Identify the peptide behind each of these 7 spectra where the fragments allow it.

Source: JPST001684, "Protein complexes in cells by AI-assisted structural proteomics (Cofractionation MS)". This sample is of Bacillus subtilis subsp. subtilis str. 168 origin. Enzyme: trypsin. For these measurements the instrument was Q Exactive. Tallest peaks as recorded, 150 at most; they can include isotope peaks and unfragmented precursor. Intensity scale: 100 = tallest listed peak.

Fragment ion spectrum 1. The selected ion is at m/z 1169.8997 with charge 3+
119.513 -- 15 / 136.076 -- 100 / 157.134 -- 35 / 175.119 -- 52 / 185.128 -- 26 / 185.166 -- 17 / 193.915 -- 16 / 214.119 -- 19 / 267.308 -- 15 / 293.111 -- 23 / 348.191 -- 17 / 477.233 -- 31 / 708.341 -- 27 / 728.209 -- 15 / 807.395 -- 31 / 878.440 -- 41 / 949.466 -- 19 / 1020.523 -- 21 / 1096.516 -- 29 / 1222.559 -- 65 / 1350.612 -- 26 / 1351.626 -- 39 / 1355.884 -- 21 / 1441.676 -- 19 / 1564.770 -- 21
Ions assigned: y_1 +R at 175.12, y_5 at 708.34, y_6 +V at 807.40, y_7 +A at 878.44, y_8 +A at 949.47, y_9 +A at 1020.52, y_11 +SD at 1222.56, y_12 +Q at 1350.61, b_2 +LA at 185.13, b_3 +Y at 348.19, b_4 +E at 477.23, b_12 at 1441.68, a_2 at 157.13, int VN at 214.12, int YE at 293.11, imm(Y) at 136.08, y_12 iso1 at 1351.63
Proposed peptide: LAYEINDFRDGFYQIVNVQSDAAAVQE[Methyl]FDR, less likely; or LAYEINDFRDGFYQIVNVQSDAAAVQEFD[Methyl]R, less likely
Localization is not certain.

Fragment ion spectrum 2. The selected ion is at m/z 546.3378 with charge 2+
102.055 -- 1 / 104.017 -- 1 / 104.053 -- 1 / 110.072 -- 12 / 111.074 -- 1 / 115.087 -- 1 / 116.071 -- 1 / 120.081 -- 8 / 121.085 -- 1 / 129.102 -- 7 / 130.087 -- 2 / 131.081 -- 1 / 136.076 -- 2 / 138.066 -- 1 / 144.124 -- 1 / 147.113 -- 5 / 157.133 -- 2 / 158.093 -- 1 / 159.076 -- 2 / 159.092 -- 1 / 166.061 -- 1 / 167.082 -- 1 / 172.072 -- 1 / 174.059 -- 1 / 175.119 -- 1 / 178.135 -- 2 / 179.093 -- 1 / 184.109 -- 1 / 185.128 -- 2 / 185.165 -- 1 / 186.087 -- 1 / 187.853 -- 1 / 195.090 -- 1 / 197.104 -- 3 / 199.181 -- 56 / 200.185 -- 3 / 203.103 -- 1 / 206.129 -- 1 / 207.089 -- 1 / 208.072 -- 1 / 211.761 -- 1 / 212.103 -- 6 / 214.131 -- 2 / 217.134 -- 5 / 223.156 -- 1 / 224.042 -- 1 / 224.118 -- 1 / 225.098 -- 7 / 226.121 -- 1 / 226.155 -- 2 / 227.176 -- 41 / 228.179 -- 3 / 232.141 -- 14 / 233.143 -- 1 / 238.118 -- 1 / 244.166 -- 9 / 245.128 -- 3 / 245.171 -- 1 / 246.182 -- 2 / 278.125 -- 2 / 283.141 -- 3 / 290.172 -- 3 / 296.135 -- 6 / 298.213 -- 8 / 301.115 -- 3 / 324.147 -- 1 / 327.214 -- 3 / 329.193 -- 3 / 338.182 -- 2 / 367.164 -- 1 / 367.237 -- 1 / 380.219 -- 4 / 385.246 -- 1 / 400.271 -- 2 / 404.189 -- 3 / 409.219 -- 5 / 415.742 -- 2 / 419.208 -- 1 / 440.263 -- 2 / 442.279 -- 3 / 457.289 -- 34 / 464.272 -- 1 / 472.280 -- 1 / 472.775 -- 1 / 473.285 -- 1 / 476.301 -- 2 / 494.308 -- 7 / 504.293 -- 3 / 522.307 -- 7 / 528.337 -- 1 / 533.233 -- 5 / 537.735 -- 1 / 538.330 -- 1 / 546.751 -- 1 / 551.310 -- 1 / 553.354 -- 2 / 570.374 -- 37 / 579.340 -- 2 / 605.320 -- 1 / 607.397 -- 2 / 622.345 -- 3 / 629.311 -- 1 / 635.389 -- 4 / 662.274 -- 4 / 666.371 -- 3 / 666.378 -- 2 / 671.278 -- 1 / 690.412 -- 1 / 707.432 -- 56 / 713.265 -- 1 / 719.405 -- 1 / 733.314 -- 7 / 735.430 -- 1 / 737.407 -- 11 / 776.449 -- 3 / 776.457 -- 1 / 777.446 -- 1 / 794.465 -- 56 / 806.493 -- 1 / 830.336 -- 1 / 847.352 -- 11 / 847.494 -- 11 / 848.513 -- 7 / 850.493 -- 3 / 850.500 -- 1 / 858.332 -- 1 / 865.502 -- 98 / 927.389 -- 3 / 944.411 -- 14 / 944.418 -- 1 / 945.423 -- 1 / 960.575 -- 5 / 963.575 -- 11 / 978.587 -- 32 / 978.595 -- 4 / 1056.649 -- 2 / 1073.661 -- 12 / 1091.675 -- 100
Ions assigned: y_1 +K at 147.11, y_2 +P at 244.17, y_3 +R at 400.27, y_4 +G at 457.29, y_5 +L at 570.37, y_6 +H at 707.43, y_7 +S at 794.47, y_8 +A at 865.50, y_9 +L at 978.59, b_2 +LL at 227.18, b_3 +A at 298.21, b_4 +S at 385.25, b_5 +H at 522.31, b_6 +L at 635.39, b_8 +GR at 848.51, b_9++ +P at 473.29, y_1-H2O at 129.10, y_1-NH3 at 130.09, y_2-H2O at 226.16, y_4-NH3 at 440.26, y_6-NH3 at 690.41, y_7-H2O at 776.45, y_8-H2O at 847.49, y_9-H2O at 960.58, b_4-H2O at 367.24, b_5-H2O at 504.29, a_2 at 199.18, a_5 at 494.31, a_6 at 607.40, precursor at 1091.68, int AS-CO at 131.08, int LA-CO at 157.13, int AS at 159.08, int LA at 185.13, int SH-CO at 197.10, int SH-H2O at 207.09, int GR at 214.13, int SH at 225.10, int ASH-H2O at 278.13, int ASH at 296.14, int LGR at 327.21, int SHL at 338.18, int LASH at 409.22, int HLGR at 464.27, imm(H) at 110.07, imm(H) iso1 at 111.07, a_2 iso1 at 200.19, b_2 iso1 at 228.18, y_2 iso1 at 245.17, y_7-H2O iso1 at 777.45
Proposed peptide: LLASHLGRPK, almost certain
Intensity explained: 76%; Order taken from the database: none

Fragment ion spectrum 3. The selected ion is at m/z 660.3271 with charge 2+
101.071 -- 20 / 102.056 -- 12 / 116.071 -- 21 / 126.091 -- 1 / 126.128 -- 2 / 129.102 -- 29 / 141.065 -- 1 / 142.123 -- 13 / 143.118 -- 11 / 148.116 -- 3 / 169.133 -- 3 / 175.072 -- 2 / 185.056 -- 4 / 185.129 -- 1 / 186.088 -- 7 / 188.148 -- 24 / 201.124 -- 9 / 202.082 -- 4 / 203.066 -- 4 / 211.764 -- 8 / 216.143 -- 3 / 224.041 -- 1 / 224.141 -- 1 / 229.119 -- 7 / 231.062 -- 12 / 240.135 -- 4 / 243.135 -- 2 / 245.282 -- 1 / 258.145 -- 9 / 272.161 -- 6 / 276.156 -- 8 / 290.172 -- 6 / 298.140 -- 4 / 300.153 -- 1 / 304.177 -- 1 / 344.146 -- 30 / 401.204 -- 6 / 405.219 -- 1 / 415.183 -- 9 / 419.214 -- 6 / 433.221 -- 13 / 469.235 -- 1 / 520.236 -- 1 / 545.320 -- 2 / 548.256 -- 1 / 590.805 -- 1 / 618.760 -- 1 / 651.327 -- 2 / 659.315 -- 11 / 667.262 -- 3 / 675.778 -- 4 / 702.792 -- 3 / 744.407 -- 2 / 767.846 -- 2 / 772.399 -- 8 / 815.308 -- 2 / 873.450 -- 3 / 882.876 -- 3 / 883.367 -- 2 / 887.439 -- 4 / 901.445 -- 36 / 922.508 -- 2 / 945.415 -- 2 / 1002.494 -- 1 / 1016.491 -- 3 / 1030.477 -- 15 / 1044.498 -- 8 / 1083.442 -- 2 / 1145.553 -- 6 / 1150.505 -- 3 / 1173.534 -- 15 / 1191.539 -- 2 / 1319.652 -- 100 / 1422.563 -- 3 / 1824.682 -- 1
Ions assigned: y_2 +EK at 276.16, y_3 +E[Methyl] at 419.21, y_4 +E at 548.26, y_7 +PEL at 887.44, y_8 +E at 1016.49, b_2 +RF at 304.18, b_3 +E at 433.22, b_6 +PEL at 772.40, b_7 +E at 901.45, b_8 +E[Methyl] at 1044.50, b_9 +E at 1173.53, y_1-H2O at 129.10, y_2-H2O at 258.15, y_3-H2O at 401.20, y_9-H2O at 1145.55, a_3 at 405.22, a_6 at 744.41, a_7 at 873.45, precursor-H2O++ at 651.33, precursor at 1319.65, imm(E) at 102.06
Proposed peptide: RFEPELEE[Methyl]EK, about even; or RFEPELEEE[Methyl]K, less likely
Localization is not certain.

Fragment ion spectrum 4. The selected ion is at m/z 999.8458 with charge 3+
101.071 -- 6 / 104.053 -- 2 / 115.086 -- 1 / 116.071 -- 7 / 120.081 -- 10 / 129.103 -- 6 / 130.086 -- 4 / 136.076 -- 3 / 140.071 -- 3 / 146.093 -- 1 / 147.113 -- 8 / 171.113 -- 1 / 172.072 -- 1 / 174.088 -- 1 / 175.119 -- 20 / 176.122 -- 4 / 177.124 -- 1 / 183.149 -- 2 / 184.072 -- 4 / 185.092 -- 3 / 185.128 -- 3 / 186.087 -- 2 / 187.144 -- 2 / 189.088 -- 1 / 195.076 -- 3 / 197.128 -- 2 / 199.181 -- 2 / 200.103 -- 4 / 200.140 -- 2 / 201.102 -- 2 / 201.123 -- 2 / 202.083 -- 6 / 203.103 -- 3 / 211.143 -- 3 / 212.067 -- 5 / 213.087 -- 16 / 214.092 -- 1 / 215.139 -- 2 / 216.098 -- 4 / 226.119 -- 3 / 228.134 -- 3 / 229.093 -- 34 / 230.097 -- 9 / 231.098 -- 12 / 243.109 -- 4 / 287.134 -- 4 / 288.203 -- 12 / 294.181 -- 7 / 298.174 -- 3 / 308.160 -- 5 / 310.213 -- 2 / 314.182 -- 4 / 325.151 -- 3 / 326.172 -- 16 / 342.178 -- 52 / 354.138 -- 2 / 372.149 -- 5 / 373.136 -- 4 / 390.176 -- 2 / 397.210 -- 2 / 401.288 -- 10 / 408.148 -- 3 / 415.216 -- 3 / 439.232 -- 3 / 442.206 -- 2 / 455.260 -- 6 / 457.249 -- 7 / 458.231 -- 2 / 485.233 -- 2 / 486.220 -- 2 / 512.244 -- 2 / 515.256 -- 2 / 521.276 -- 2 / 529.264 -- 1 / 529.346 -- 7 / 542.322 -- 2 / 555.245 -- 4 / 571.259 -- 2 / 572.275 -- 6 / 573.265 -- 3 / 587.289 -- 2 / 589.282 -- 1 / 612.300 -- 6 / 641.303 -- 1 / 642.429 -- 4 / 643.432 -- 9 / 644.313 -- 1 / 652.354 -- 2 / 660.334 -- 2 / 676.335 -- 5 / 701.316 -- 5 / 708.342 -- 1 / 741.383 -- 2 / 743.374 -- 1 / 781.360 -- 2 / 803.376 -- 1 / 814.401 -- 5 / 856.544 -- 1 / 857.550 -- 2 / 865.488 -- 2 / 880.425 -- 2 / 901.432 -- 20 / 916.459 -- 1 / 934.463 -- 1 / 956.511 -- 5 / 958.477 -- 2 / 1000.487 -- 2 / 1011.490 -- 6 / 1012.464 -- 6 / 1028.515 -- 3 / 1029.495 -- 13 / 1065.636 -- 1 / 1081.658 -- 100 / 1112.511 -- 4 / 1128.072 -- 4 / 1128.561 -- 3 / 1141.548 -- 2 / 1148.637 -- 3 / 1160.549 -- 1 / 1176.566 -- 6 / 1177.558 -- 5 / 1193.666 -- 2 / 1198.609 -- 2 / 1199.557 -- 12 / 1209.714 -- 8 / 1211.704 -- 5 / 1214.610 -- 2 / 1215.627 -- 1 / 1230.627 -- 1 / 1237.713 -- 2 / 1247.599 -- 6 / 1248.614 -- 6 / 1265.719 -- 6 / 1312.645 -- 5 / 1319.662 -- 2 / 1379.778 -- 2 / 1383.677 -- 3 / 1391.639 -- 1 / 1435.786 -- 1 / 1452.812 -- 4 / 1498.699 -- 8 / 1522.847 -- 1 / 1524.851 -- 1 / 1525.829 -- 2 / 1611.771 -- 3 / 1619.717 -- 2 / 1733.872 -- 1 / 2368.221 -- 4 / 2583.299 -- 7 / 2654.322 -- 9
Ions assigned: none
Proposed peptide: unassigned

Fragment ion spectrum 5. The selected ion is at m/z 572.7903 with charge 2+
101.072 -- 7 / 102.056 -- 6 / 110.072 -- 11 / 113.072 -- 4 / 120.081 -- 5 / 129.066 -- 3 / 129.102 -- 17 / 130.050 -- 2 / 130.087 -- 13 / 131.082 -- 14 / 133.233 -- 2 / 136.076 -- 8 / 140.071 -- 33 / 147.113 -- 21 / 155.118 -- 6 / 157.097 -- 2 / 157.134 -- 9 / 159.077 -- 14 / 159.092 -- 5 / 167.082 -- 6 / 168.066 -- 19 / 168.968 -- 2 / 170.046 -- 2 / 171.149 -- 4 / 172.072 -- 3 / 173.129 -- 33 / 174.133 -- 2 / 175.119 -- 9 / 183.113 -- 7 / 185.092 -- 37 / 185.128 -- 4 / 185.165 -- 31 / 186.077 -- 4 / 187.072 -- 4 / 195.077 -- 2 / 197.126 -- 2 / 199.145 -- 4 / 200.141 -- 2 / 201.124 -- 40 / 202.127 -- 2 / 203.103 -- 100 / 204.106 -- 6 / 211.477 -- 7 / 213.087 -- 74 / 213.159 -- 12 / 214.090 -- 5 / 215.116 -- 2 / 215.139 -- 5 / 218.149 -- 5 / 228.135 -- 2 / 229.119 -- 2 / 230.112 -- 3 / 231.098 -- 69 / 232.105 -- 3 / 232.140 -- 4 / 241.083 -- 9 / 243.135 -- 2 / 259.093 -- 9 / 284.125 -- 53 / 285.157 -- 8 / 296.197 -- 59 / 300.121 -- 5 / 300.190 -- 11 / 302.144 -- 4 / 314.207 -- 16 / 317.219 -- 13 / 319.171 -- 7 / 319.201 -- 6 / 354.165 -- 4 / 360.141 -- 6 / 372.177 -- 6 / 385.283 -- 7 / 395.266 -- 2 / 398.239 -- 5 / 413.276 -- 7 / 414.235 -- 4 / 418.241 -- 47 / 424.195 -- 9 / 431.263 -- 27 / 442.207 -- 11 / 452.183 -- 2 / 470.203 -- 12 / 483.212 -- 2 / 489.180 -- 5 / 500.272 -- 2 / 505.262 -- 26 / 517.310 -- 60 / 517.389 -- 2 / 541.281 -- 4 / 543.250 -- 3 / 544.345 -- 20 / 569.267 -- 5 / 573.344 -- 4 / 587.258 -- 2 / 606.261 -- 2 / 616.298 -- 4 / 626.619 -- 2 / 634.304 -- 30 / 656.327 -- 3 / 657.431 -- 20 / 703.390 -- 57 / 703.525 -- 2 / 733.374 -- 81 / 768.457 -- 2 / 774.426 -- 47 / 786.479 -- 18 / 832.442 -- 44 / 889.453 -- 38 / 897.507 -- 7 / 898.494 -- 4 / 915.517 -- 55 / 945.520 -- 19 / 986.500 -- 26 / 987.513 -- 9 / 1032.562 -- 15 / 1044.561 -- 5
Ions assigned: y_1 +R at 175.12, y_2 +G at 232.14, y_3 +S at 319.17, y_4 +V at 418.24, y_5 +V at 517.31, y_6 +W at 703.39, y_7 +A at 774.43, y_8 +D at 889.45, y_9 +P at 986.50, b_2 +AS at 159.08, y_2-NH3 at 215.12, y_3-NH3 at 302.14, a_2 at 131.08, a_3 at 228.14, int PDA at 284.13, int SPD at 300.12, int PDAW at 470.20, imm(W) at 159.09
Proposed peptide: ASPDAWVVSGR, almost certain
Intensity explained: 24%; Order taken from the database: A1-S2

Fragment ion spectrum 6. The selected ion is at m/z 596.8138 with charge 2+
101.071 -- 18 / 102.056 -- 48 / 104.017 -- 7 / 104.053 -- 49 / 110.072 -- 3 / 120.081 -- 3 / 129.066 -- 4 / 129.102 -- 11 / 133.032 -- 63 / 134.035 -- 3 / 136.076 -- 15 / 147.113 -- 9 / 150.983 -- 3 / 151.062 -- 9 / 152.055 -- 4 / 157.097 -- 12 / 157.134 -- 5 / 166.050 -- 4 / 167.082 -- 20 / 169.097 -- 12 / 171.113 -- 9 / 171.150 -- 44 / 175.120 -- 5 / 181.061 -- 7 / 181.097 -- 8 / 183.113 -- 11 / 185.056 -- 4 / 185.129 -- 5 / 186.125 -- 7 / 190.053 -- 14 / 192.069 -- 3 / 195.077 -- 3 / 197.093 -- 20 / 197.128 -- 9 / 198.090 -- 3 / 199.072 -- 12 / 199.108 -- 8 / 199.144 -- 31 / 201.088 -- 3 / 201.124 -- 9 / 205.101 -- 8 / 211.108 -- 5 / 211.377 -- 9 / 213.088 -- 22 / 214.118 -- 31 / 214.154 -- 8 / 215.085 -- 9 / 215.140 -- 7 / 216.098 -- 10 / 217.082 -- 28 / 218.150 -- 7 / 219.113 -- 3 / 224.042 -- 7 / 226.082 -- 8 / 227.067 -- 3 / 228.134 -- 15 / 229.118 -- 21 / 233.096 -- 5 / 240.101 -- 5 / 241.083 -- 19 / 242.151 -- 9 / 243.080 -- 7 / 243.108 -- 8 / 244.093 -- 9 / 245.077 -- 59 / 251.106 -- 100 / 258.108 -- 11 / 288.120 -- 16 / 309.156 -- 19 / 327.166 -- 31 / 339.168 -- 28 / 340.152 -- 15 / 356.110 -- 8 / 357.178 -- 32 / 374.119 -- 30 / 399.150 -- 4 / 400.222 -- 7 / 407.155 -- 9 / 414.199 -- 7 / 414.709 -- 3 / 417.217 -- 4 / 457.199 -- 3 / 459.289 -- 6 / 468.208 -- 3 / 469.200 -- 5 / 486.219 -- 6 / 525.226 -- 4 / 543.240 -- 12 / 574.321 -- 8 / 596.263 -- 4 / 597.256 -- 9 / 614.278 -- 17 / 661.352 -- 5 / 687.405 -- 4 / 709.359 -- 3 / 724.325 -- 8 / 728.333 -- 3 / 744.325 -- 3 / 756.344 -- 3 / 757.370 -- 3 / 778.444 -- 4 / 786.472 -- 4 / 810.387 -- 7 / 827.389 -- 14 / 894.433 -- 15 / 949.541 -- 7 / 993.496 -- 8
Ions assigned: none
Proposed peptide: no confident match

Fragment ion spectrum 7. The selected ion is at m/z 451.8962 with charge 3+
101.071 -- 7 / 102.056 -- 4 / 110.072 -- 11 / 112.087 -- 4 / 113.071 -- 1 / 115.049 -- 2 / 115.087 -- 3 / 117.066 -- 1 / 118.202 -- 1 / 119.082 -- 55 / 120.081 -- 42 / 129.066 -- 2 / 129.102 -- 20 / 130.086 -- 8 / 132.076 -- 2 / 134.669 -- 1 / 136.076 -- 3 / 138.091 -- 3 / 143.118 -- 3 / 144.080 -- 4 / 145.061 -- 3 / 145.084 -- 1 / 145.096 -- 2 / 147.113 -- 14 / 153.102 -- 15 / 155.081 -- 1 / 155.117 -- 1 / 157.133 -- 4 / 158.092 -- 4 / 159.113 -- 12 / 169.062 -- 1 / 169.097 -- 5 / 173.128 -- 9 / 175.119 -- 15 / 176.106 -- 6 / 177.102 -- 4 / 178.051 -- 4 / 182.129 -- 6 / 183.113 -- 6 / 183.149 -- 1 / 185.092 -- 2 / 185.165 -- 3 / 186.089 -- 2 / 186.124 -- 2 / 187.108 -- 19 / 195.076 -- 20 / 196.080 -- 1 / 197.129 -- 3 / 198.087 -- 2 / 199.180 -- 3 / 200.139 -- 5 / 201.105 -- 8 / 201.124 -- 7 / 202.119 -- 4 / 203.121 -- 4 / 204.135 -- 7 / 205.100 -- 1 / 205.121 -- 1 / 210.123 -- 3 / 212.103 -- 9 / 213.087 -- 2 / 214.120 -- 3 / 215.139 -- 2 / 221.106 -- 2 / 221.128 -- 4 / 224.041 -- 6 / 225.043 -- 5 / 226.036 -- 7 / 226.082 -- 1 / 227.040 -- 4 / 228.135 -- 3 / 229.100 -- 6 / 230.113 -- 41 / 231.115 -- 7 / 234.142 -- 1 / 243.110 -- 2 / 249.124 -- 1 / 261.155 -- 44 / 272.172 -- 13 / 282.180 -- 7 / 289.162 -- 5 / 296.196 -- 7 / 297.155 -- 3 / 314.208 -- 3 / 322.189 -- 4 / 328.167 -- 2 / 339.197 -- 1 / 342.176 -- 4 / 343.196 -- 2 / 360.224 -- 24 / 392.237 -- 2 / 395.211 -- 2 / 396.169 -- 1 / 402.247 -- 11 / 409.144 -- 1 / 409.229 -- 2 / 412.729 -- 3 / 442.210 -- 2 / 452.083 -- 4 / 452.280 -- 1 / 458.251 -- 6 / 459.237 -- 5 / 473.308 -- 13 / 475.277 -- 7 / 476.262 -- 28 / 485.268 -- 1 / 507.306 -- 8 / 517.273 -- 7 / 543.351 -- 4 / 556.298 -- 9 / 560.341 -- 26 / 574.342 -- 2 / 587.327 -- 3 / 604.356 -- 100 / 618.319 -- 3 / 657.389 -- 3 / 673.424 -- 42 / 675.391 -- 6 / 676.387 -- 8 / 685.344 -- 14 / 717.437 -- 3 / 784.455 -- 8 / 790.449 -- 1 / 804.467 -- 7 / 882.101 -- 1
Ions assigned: y_1 +R at 175.12, y_2 +P at 272.17, y_3 +H at 409.23, y_3++ at 205.12, y_4 +F at 556.30, y_5 +E at 685.34, b_2 +PM at 229.10, b_3 +V at 328.17, b_4 +N at 442.21, y_1-NH3 at 158.09, a_2 at 201.11, imm(Q) at 101.07, imm(E) at 102.06, imm(H) at 110.07, imm(R-NH3) at 112.09, imm(F) at 120.08
Proposed peptide: PMVNQVEFHPR, more likely than not